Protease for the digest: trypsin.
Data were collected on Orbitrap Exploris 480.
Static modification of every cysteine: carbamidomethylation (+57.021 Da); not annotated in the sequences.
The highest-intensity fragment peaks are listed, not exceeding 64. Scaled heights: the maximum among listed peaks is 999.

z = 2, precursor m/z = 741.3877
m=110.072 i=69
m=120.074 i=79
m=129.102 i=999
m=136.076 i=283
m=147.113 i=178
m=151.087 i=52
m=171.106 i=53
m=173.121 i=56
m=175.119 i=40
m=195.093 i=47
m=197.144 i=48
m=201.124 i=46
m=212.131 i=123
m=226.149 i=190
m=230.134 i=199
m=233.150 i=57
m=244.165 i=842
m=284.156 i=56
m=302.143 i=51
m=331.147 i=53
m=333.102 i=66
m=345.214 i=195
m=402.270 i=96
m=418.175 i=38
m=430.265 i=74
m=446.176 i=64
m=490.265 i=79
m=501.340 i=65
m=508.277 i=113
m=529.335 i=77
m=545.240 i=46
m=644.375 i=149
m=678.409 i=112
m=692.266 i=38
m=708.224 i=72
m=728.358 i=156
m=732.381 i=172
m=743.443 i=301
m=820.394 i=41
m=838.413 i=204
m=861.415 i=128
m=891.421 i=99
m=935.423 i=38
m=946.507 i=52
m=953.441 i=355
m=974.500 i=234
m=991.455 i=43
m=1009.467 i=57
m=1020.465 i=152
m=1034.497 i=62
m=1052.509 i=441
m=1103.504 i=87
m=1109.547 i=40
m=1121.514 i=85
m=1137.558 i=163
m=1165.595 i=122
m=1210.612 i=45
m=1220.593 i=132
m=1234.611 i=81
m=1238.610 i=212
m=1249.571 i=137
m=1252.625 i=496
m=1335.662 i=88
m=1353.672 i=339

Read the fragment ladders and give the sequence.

With m/z 741.3877 and charge 2+, the precursor has a neutral mass of 1480.761 Da.

Starting from water plus a proton (19.018), the y series reads from the C-terminus:
y1 147.113: +128.095 = K
y2 244.165: +97.052 = P
y3 345.214: +101.049 = T
y4 508.277: +163.063 = Y
y? 838.413: +330.136 = a gap (residues unknown)
y? 953.441: +115.028 = D
y? 1052.509: +99.068 = V
y? 1165.595: +113.086 = L/I
y? 1252.625: +87.030 = S
y? 1353.672: +101.047 = T
How far from the last y ion to MH+? 128.10 = K

b ladder, starting at 1.007 for a proton, read from the N-terminus:
b? 430.265: +429.258 = a gap (residues unknown)
b? 529.335: +99.070 = V
b? 861.415: +332.080 = a gap (residues unknown)
b? 974.500: +113.085 = L/I
b? 1137.558: +163.058 = Y
b? 1238.610: +101.052 = T
b? 1335.662: +97.052 = P
From the final b ion to the whole peptide (MH+ minus water): 128.10 = K

From b 861.415, y 838.413 and the neutral mass: 217.05 = perhaps C(+57.02) + G (order unknown)

The steps fix KTSLVD<gap 217.05>LYTPK, where a mass stands for residues that they leave open. Leu and Ile weigh the same, so both are written L.

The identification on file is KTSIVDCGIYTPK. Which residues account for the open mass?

217.05: C(cam)G, 217.052 by calculation
Total: 1480.760 Da calculated, 1480.761 Da from the precursor.

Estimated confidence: very high, 99%
Ions assigned: 147.113 y1; 244.165 y2; 345.214 y3; 508.277 y4; 838.413 y7; 953.441 y8; 1052.509 y9; 1165.595 y10; 1252.625 y11; 1353.672 y12; 430.265 b4; 529.335 b5; 861.415 b8; 974.500 b9; 1137.558 b10; 1238.610 b11; 1335.662 b12; 129.102 y1-H2O; 490.265 y4-H2O; 935.423 y8-H2O; 1034.497 y9-H2O; 1234.611 y11-H2O; 1220.593 b11-H2O; 402.270 a4; 501.340 a5; 946.507 a9; 1210.612 a11; 732.381 parent-H2O^2; 201.124 int(SI); 331.147 int(CGI); 136.076 imm(Y)